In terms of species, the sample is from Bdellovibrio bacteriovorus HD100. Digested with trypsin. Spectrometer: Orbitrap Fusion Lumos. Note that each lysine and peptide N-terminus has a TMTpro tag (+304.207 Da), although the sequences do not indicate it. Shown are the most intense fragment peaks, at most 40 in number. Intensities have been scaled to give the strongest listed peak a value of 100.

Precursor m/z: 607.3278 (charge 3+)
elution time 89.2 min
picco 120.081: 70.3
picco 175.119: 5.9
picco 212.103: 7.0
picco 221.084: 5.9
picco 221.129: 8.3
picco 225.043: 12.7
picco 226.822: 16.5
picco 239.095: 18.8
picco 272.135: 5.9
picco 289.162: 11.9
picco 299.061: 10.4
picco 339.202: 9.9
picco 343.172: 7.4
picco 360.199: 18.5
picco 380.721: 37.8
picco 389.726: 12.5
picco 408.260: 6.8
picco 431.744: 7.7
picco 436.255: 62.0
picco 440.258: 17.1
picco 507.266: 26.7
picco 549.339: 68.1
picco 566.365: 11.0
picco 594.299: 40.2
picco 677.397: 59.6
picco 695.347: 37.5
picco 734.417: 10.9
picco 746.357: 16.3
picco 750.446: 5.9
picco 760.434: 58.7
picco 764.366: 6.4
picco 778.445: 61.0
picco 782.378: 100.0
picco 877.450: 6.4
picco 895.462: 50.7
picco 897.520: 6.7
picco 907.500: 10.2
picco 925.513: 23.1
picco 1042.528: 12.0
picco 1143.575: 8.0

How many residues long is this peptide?
The peptide is 14 residues long.

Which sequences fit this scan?
MLQTFLSTSFAGGR - 85%; alternatively MIQTFLSTSFAGGR - 15%
These differ only by I and L, which have the same mass.

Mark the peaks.
- 120.081: Imm-F
- 175.119: y1
- 272.135: y3-NH3
- 289.162: y3
- 343.172: y4-NH3
- 360.199: y4
- 408.260: a1
- 436.255: b1
- 507.266: y5
- 549.339: b2
- 594.299: y6
- 677.397: b3
- 695.347: y7
- 750.446: a4
- 760.434: b4-H2O
- 764.366: y8-H2O
- 778.445: b4
- 782.378: y8
- 877.450: y9-H2O
- 895.462: y9
- 897.520: a5
- 907.500: b5-H2O
- 925.513: b5
- 1042.528: y10
- 1143.575: y11

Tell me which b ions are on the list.
b1, b2, b3, b4 and b5.

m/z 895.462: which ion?
m/z 895.462, ion y9, the last 9 residues (LSTSFAGGR), charge 1+.

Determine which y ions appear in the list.
y1, y3, y4, y5, y6, y7, y8, y9, y10 and y11.